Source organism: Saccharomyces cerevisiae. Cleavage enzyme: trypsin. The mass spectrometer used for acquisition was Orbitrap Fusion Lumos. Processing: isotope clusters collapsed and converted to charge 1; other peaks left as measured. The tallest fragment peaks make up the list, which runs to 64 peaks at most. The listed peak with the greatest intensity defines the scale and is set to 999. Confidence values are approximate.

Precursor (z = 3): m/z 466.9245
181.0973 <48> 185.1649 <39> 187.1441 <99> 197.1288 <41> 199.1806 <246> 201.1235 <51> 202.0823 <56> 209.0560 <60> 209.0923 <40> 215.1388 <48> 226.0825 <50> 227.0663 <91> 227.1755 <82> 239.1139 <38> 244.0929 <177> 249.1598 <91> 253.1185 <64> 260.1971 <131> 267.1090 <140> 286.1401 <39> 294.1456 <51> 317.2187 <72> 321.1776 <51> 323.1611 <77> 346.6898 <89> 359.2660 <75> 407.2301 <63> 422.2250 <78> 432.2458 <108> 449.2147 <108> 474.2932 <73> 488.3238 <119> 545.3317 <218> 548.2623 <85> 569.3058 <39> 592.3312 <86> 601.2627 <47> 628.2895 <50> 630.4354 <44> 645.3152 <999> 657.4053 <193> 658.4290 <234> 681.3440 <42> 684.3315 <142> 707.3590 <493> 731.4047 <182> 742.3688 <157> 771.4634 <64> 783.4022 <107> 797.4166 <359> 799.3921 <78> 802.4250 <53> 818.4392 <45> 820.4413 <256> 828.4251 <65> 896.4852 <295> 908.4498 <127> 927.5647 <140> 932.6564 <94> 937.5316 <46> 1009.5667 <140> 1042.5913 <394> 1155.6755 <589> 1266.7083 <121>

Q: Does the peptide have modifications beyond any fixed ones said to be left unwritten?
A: No, nothing to report.

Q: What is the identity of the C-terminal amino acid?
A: K (lysine).

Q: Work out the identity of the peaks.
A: 260.1971 is y2 +LK | 359.2660 is y3 +V | 474.2932 is y4 +D | 771.4634 is y7 +PSL | 927.5647 is y8 +R | 1042.5913 is y9 +D | 1155.6755 is y10 +I | 244.0929 is b2 +DQ | 1266.7083 is y11-NH3 | 226.0825 is b2-H2O | 227.0663 is b2-NH3 | 908.4498 is b8-NH3

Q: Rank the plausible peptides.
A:
- DQIDRPSLDVLK: 99%